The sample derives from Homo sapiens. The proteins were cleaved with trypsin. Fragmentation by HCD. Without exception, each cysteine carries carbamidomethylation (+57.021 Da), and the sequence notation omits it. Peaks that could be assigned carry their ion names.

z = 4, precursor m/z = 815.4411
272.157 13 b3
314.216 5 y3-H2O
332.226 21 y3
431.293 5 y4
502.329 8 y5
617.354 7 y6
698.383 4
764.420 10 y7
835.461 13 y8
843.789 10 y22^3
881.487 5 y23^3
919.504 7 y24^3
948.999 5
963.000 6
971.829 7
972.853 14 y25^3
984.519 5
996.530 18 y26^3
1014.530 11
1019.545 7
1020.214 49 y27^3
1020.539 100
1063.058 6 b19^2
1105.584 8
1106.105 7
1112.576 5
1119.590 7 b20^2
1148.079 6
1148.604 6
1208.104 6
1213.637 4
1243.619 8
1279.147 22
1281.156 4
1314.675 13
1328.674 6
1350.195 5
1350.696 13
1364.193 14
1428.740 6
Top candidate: TVAACNLPIVRGPCRAFIQLWAFDAVKGK
Confidence: 0.99
Also possible: -
Modifications: only the fixed ones; Calculated mass: 3257.7318 Da; Precursor error: +1.1 ppm; Share of listed intensity explained: 41%; Bond coverage: 14 of 28; Order not shown by the fragments: T1-V2, P8-Q19, K27-K29